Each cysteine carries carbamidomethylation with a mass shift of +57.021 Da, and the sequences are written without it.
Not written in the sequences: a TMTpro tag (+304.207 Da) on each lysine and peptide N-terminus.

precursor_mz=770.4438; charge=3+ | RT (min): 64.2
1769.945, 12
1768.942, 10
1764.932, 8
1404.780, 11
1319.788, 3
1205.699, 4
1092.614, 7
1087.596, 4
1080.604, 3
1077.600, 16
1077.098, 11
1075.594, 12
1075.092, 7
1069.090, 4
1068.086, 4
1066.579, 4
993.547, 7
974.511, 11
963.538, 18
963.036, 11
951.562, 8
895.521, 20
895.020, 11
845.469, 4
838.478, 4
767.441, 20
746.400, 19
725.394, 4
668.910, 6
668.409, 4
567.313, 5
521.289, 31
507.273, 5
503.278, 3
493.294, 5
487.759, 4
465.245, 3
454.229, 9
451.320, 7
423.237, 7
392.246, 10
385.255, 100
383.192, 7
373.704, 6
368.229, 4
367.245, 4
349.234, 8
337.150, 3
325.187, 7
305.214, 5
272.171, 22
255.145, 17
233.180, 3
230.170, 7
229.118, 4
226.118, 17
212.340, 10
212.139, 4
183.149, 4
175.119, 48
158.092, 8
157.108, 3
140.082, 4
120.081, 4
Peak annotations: 175.119 y1; 272.171 y2; 385.255 y3; 767.441 y7; 668.409 y12^2+; 895.020 y16^2+; 392.246 b1; 521.289 b2; 746.400 b4; 845.469 b5; 974.511 b6; 1087.596 b7; 963.036 b15^2+; 157.108 y1-18; 158.092 y1-17; 255.145 y2-17; 367.245 y3-18; 368.229 y3-17; 993.547 y9-17; 1092.614 y10-17; 1205.699 y11-17; 503.278 b2-18; 493.294 a2; 226.118 int(PQ); 229.118 int(VE); 325.187 int(PQV); 383.192 int(PIGD); 454.229 int(EPQV); 567.313 int(PQVEI); 305.214 intact tag; 668.910 y12^2+ iso1; 895.521 y16^2+ iso1; 963.538 b15^2+ iso1
Candidate: SEPQVEIIVSRPIGDIPR
Estimated confidence: very high
PTMs: only the fixed ones; Formula: C96[13C]7H174N26[15N]2O31; Theoretical neutral mass: 2308.3075 Da; Cleavages seen: 10 of 17; Protein's organism: Rattus norvegicus; Residues the ladder does not order: P3-Q4, I8-R11, P12-D15

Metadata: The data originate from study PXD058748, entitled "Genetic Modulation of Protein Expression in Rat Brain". The origin of the sample is Rattus norvegicus. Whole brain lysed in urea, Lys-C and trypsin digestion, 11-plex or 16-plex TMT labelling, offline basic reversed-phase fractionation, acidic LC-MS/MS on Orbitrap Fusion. Experimental condition: material: whole brain. Proteins were proteolysed with trypsin. For these measurements the instrument was Orbitrap Fusion and fragmentation was done by HCD.